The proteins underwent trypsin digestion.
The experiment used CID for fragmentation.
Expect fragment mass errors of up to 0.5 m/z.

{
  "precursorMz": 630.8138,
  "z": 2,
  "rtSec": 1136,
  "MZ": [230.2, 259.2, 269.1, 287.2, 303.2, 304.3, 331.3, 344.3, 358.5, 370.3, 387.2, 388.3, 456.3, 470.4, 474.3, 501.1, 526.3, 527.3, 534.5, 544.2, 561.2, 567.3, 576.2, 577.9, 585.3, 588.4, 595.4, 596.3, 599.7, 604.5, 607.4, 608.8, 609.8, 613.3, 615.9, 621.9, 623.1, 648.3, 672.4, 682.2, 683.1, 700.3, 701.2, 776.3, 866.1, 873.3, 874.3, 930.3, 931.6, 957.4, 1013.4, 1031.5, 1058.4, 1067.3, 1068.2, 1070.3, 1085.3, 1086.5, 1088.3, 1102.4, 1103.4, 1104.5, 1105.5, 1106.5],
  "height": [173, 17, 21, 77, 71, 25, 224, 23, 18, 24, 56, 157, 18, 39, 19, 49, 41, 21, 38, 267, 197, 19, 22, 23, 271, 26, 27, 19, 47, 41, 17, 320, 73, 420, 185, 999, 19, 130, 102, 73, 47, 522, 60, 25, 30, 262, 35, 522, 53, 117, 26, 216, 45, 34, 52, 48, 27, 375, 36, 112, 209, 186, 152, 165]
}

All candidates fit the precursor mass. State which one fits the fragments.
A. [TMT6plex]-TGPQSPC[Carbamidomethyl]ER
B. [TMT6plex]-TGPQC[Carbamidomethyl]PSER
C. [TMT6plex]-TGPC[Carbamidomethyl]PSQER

A. A count of matched b and y ions gives 12 for A, 10 for B and 9 for C.

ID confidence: 0.99
Assignments: y4 561.2; y5 648.3; y6 776.3; y7 873.3; y8 930.3; b1 331.3; b2 388.3; b4 613.3; b5 700.3; b7 957.4; b8 1086.5; y2-NH3 287.2; y4-NH3 544.2; b2-H2O 370.3; b4-H2O 595.4; a1 303.2; a4 585.3; a5 672.4; precursor-H2O++ 621.9; b5 M+1 701.2; y7 M+1 874.3